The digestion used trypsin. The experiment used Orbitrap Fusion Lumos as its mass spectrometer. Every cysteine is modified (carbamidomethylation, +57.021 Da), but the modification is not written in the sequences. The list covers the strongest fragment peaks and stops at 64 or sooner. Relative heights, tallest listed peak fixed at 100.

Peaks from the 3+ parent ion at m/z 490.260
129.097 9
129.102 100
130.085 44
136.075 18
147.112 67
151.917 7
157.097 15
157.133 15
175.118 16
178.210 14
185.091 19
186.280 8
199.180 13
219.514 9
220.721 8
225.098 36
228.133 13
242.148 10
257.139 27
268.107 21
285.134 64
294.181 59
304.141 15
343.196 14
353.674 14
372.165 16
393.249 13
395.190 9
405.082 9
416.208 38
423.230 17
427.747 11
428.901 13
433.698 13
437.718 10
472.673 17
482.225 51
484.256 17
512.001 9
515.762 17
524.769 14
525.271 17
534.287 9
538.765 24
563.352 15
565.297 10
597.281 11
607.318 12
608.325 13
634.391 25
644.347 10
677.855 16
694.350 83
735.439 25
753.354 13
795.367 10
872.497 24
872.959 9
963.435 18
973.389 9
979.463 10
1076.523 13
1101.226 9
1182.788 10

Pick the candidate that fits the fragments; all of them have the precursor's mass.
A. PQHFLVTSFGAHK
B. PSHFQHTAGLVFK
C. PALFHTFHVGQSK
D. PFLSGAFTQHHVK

Choice B (PSHFQHTAGLVFK).

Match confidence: firm
Fragment ions: y1-H2O = 129.102, y1-NH3 = 130.085, y1 = 147.112, a2 = 157.097, b2 = 185.091, internal AGL = 242.148, y2 = 294.181, b3-H2O = 304.141, internal TAGL = 343.196, internal SHF = 372.165, y3 = 393.249, y8-H2O++ = 427.747, y11+++ = 428.901, b9++ = 482.225, prec-H2O+++ = 484.256, b10++ = 538.765, y5 = 563.352, b5 = 597.281, y6 = 634.391, y7 = 735.439, y8 = 872.497, b9 = 963.435, b10 = 1076.523